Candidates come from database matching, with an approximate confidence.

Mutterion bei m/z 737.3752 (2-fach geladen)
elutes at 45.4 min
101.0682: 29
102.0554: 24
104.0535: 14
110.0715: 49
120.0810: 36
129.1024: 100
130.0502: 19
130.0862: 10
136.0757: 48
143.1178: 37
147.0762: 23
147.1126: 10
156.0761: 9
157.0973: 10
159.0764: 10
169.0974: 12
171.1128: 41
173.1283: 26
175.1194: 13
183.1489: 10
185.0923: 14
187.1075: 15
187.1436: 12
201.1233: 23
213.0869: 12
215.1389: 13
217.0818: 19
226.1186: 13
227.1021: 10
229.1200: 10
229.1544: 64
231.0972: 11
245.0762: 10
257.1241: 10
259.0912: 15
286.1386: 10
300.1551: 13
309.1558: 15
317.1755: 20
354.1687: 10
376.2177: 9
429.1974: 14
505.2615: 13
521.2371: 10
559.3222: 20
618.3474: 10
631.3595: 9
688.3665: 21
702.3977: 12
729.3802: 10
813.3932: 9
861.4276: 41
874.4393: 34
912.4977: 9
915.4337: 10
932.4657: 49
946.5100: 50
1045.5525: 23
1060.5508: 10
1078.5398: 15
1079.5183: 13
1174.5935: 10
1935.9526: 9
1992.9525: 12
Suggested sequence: AVEELADQLEQTK
Estimated probability: 99%
Elemental formula: C62H104N16O25
Explained intensity: 33%
Protein match: Myosin-9 (Myh9, Q8VDD5)
Measured neutral mass: 1472.736 Da
Residues whose order the peaks leave open: A1-V2, D7-Q8, Q11-T12
Peak labels:
147.11	y1
376.22	y3
505.26	y4
618.35	y5
861.43	y7
932.47	y8
1045.55	y9
1174.59	y10
171.11	b2
300.16	b3
429.20	b4
129.10	y1-H2O
130.09	y1-NH3
729.38	y6-NH3
915.43	y8-NH3
143.12	a2
102.06	immonium E

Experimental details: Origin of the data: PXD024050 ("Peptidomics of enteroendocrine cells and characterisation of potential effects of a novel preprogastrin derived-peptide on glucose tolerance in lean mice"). This sample is of Mus musculus origin. Peptidomics of mouse enteroendocrine cells (FACS-purified NeuroD1/YFP-positive cells), gastrointestinal tissue and primary intestinal culture supernatants to identify novel gut-derived peptides. Designs include regional comparison along the gut, basal versus forskolin/IBMX/glucose-stimulated secretion, and lean versus high fat diet-fed mice. Selected candidate peptides were then tested in vivo for effects on glucose tolerance. Keep in mind that nobody digested this sample with a protease before measuring it. The peptides were measured on Q Exactive.